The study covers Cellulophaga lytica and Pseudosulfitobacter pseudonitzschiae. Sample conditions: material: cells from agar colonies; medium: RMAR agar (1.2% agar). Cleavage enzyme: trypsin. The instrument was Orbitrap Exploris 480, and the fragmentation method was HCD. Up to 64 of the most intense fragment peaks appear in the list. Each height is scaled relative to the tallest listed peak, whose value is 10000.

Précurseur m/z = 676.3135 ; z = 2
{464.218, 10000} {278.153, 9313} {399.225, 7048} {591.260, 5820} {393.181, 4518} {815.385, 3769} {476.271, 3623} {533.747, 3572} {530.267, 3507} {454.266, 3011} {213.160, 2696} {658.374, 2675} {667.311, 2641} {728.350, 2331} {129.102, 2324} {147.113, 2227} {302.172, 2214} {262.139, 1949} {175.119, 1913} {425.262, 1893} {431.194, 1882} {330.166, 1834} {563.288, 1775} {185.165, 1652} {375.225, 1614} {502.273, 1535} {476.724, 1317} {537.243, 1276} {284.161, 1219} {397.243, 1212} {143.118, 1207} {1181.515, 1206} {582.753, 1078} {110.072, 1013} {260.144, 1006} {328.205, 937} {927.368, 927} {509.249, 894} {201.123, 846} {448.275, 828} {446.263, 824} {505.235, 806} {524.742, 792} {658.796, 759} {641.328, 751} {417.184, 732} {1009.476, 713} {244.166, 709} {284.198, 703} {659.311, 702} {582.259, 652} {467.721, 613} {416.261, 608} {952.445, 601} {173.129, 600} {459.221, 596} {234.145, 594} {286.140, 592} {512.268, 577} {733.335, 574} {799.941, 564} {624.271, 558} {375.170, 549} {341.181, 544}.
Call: GLN(deam)GGHSGMDIHR - secure
PTMs: deamidation on N3; Elemental formula: C54H86N20O19S; Theoretical neutral mass: 1350.6099 Da; Mass error: +1.9 ppm; Intensity explained: 31%; Cleavages seen: 8 of 12; From protein: Cytosol non-specific dipeptidase (Celly_0270, F0RH67); Precursor neutral mass: 1350.612 Da; Order taken from the database: G1-L2, G8-D10, I11-H12
Annotation:
| m/z | ion |
|---|---|
| 110.072 | imm(H) |
| 143.118 | a(2) |
| 175.119 | y(1) |
| 286.140 | b(3) |
| 417.184 | GMDI internal |
| 425.262 | y(3) |
| 467.721 | y(8)-H2O^2 |
| 476.724 | y(8)^2 |
| 505.235 | y(9)^2 |
| 509.249 | a(6) |
| 524.742 | y(10)-H2O^2 |
| 533.747 | y(10)^2 |
| 537.243 | b(6) |
| 582.259 | y(11)-H2O^2 |
| 582.753 | y(11)-NH3^2 |
| 591.260 | y(11)^2 |
| 624.271 | b(7) |
| 667.311 | precursor-H2O^2 |
| 728.350 | y(6) |
| 815.385 | y(7) |
| 927.368 | b(10) |
| 952.445 | y(8) |
| 1181.515 | y(11) |